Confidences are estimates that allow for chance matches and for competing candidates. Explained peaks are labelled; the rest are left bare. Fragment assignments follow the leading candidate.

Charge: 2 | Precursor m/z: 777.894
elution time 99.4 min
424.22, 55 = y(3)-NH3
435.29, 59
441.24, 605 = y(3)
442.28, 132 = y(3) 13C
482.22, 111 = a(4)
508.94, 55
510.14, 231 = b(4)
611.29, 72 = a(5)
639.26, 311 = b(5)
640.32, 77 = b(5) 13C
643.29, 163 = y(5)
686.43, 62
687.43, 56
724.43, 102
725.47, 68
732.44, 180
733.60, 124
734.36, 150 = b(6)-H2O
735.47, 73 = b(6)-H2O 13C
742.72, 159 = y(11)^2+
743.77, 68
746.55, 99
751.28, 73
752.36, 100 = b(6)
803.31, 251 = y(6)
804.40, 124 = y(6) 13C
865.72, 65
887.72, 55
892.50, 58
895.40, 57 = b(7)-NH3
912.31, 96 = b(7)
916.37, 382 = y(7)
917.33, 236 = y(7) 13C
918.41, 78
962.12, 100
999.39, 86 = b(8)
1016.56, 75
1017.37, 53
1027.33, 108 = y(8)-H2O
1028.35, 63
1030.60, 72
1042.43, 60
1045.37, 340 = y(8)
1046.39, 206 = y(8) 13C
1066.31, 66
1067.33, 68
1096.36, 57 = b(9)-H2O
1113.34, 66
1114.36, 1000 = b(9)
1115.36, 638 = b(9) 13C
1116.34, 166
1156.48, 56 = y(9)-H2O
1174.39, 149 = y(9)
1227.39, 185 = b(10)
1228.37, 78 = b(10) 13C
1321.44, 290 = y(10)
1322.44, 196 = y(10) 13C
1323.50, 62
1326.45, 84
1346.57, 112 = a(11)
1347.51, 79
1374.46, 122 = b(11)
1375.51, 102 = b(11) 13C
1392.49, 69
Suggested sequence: AR[Label:13C(6)]FEELC[Carbamidomethyl]SDLFR[Label:13C(6)] (almost certain)
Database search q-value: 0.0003 | Observed mass: 1553.773 Da | Order not shown by the fragments: none

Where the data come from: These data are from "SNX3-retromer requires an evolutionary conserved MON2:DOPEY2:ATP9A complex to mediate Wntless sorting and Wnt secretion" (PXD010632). Sample species: Homo sapiens. Sample conditions: strain: RPE-1; material: cell lysate; extract: GFP nanotrap immunoprecipitation; silac channels: GFP (light), GFP-SNX3 (medium), GFP-SNX12 (heavy). The peptides result from digestion with trypsin. MS instrument: LTQ Orbitrap Velos | fragmentation: CID. Low-resolution MS/MS; allow 0.5 m/z on fragment masses.